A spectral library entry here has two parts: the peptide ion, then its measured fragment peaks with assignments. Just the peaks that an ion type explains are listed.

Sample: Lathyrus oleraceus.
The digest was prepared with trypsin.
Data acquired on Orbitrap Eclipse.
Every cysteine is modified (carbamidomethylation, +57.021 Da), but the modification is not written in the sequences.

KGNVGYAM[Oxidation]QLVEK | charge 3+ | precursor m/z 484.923
[
ion at 101.07, 7 (imm. Q)
ion at 129.10, 57 (y1-H2O)
ion at 130.09, 26 (y1-NH3)
ion at 136.08, 100 (imm. Y)
ion at 147.11, 42 (y1)
ion at 186.12, 12 (b2)
ion at 242.15, 7 (int. QL)
ion at 258.14, 34 (y2-H2O)
ion at 276.10, 14 (int. M[Oxidation]Q)
ion at 276.16, 22 (y2)
ion at 283.14, 15 (b3-NH3)
ion at 300.17, 12 (b3)
ion at 350.21, 8 (y6-CH4SO²⁺)
ion at 375.22, 34 (y3)
ion at 382.21, 11 (y6²⁺)
ion at 389.19, 11 (int. M[Oxidation]QL)
ion at 399.24, 17 (b4)
ion at 428.26, 7 (a5)
ion at 438.25, 7 (b5-H2O)
ion at 439.23, 17 (b5-NH3)
ion at 456.26, 57 (b5)
ion at 488.31, 27 (y4)
ion at 598.36, 7 (y5-H2O)
ion at 599.34, 36 (y5-NH3)
ion at 602.29, 10 (b6-NH3)
ion at 616.37, 31 (y5)
ion at 619.32, 66 (b6)
ion at 673.34, 7 (b7-NH3)
ion at 690.36, 51 (b7)
ion at 699.40, 17 (y6-CH4SO)
ion at 763.40, 22 (y6)
ion at 770.44, 15 (y7-CH4SO)
ion at 834.43, 18 (y7)
ion at 837.39, 13 (b8)
ion at 965.46, 10 (b9)
]
How sure: very high

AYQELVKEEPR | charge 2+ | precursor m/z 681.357
[
ion at 101.07, 11 (imm. Q)
ion at 136.08, 28 (imm. Y)
ion at 175.12, 13 (y1)
ion at 207.11, 53 (a2)
ion at 230.11, 3 (int. QE-CO)
ion at 235.11, 15 (b2)
ion at 240.10, 4 (int. QE-H2O)
ion at 255.15, 6 (y2-NH3)
ion at 258.11, 21 (int. QE)
ion at 272.17, 100 (y2)
ion at 292.13, 11 (int. YQ)
ion at 353.18, 3 (int. QEL-H2O)
ion at 363.17, 20 (b3)
ion at 371.19, 10 (int. QEL)
ion at 387.19, 3 (int. KEE)
ion at 401.21, 15 (y3)
ion at 421.17, 6 (int. YQE)
ion at 435.76, 4 (y7²⁺)
ion at 464.22, 4 (a4)
ion at 491.27, 4 (y8-H2O²⁺)
ion at 492.21, 32 (b4)
ion at 500.28, 8 (y8²⁺)
ion at 530.26, 32 (y4)
ion at 555.30, 22 (y9-H2O²⁺)
ion at 555.79, 31 (y9-NH3²⁺)
ion at 564.31, 32 (y9²⁺)
ion at 577.30, 7 (a5)
ion at 605.29, 17 (b5)
ion at 641.33, 5 (y5-NH3)
ion at 645.84, 23 (y10²⁺)
ion at 658.35, 81 (y5)
ion at 672.35, 9 (p-H2O²⁺)
ion at 672.85, 9 (p-NH3²⁺)
ion at 704.36, 9 (b6)
ion at 757.42, 81 (y6)
ion at 870.51, 65 (y7)
ion at 961.50, 9 (b8)
ion at 981.54, 5 (y8-H2O)
ion at 999.55, 76 (y8)
ion at 1090.54, 18 (b9)
ion at 1109.59, 3 (y9-H2O)
ion at 1110.58, 12 (y9-NH3)
ion at 1127.61, 32 (y9)
]
How sure: very high

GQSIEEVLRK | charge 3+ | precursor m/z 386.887
[
ion at 84.04, 17 (imm. E-H2O)
ion at 84.08, 8 (imm. K-NH3)
ion at 86.10, 38 (imm. L/I)
ion at 102.05, 15 (imm. E)
ion at 129.10, 14 (y1-H2O)
ion at 130.09, 6 (y1-NH3)
ion at 147.11, 8 (y1)
ion at 169.06, 26 (b2-NH3)
ion at 186.09, 15 (b2)
ion at 258.19, 8 (y4²⁺)
ion at 286.19, 13 (y2-NH3)
ion at 303.21, 20 (y2)
ion at 312.16, 7 (int. SIE-H2O)
ion at 313.70, 8 (y5-H2O²⁺)
ion at 330.17, 7 (int. SIE)
ion at 378.22, 34 (y6-H2O²⁺)
ion at 399.27, 7 (y3-NH3)
ion at 416.30, 48 (y3)
ion at 443.77, 8 (y7²⁺)
ion at 487.29, 8 (y8²⁺)
ion at 515.37, 38 (y4)
ion at 542.80, 12 (y9-NH3²⁺)
ion at 626.40, 8 (y5-H2O)
ion at 644.41, 54 (y5)
ion at 755.44, 17 (y6-H2O)
ion at 756.43, 5 (y6-NH3)
ion at 773.45, 100 (y6)
]
How sure: very high

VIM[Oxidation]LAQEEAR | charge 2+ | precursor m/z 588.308
[
ion at 86.10, 11 (imm. L/I)
ion at 175.12, 6 (y1)
ion at 185.16, 58 (a2)
ion at 213.16, 22 (b2)
ion at 233.13, 18 (int. IM[Oxidation]-CO)
ion at 246.16, 14 (y2)
ion at 261.13, 19 (int. IM[Oxidation])
ion at 296.20, 4 (b3-CH4SO)
ion at 332.16, 7 (int. M[Oxidation]LA)
ion at 360.20, 43 (b3)
ion at 374.21, 4 (int. IM[Oxidation]L)
ion at 375.20, 9 (y3)
ion at 445.25, 1 (int. IM[Oxidation]LA)
ion at 450.23, 11 (y8-CH4SO²⁺)
ion at 460.22, 1 (int. M[Oxidation]LAQ)
ion at 473.28, 4 (b4)
ion at 473.72, 1 (y8-NH3²⁺)
ion at 480.32, 2 (b5-CH4SO)
ion at 482.23, 12 (y8²⁺)
ion at 486.23, 1 (y4-H2O)
ion at 504.24, 14 (y4)
ion at 506.78, 7 (y9-CH4SO²⁺)
ion at 516.32, 1 (a5)
ion at 538.78, 6 (y9²⁺)
ion at 544.32, 2 (b5)
ion at 556.31, 14 (p-CH4SO²⁺)
ion at 614.29, 5 (y5-H2O)
ion at 615.27, 7 (y5-NH3)
ion at 632.30, 41 (y5)
ion at 685.33, 1 (y6-H2O)
ion at 686.31, 2 (y6-NH3)
ion at 703.34, 92 (y6)
ion at 798.41, 1 (y7-H2O)
ion at 799.39, 3 (y7-NH3)
ion at 816.42, 100 (y7)
ion at 899.46, 60 (y8-CH4SO)
ion at 945.45, 2 (y8-H2O)
ion at 946.43, 1 (y8-NH3)
ion at 963.46, 57 (y8)
ion at 1012.54, 2 (y9-CH4SO)
ion at 1076.54, 2 (y9)
]
How sure: very high